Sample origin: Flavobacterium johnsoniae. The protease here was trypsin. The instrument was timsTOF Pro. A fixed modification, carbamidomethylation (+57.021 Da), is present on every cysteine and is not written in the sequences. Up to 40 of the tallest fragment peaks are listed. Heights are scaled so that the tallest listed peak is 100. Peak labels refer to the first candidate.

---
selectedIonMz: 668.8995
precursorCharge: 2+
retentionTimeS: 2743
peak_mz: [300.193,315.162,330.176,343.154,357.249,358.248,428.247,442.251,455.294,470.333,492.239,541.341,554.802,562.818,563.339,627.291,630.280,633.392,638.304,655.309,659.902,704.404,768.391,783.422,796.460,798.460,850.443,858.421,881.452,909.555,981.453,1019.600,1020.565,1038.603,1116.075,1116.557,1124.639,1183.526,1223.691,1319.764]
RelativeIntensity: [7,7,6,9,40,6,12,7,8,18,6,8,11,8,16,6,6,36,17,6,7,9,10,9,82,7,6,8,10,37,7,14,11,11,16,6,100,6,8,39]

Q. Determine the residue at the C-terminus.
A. Lysine [K].

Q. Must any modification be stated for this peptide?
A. No modification to report.

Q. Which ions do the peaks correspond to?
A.
* 357.25 = y3
* 470.33 = y4
* 633.39 = y5
* 796.46 = y6
* 909.56 = y7
* 1124.64 = y9
* 562.82 = y9²⁺
* 1223.69 = y10
* 300.19 = b3
* 428.25 = b4
* 541.34 = b5
* 704.40 = b6
* 1020.57 = y8-NH3
* 850.44 = b7-NH3
* 659.90 = precursor-H2O²⁺

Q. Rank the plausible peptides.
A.
#1 LVSQLYYLPIK: firm

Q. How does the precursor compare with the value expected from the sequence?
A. Calculated m/z: 668.8974; error: +3.2 ppm.

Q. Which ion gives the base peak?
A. m/z 1124.639 is identified as y9, representing the last 9 residues (SQLYYLPIK), charge 1+.

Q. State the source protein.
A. Tetraacyldisaccharide 4'-kinase (lpxK, A5FNE6), residues 306 to 316.

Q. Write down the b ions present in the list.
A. b3, b4, b5 and b6.